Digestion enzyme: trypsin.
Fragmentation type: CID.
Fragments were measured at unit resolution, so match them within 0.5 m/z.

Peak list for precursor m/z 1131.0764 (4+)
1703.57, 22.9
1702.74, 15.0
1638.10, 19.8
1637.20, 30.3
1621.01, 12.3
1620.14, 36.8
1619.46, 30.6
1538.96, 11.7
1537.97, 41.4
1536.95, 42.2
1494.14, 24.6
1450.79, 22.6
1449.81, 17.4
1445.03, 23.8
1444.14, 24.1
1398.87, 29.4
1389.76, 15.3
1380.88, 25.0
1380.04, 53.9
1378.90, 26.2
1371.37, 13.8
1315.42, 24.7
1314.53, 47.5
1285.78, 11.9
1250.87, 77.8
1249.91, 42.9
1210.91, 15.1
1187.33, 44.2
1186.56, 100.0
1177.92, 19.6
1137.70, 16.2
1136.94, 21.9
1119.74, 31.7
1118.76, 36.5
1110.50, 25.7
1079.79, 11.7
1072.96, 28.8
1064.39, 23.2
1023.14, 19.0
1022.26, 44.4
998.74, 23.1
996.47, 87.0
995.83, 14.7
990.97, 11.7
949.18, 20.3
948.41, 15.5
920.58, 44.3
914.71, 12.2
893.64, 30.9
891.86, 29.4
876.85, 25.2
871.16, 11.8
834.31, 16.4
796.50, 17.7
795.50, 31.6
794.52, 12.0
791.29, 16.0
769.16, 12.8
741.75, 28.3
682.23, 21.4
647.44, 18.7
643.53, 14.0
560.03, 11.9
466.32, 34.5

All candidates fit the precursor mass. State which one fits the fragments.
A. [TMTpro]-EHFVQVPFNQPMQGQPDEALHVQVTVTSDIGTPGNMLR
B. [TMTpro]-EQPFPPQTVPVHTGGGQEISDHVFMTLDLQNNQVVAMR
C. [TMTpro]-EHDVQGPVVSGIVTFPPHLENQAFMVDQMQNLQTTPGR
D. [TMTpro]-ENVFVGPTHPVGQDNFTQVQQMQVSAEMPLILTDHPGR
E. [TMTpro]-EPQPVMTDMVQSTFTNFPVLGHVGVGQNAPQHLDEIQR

Best fit: D

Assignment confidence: 99%
Fragment matches: 466.32 y4; 795.50 y7; 1118.76 y10; 560.03 y10^2+; 1249.91 y11; 1378.90 y12; 1449.81 y13; 1536.95 y14; 769.16 y14^2+; 1079.79 y29^3+; 647.44 b3; 794.52 b4; 893.64 b5; 1285.78 b9; 643.53 b9^2+; 741.75 b11^2+; 834.31 b13^2+; 891.86 b14^2+; 1022.26 b16^2+; 1136.94 b18^2+; 1186.56 b19^2+; 1314.53 b21^2+; 1380.04 b22^2+; 1637.20 b27^2+; 1702.74 b28^2+; 796.50 y7 iso1; 1119.74 y10 iso1; 1537.97 y14 iso1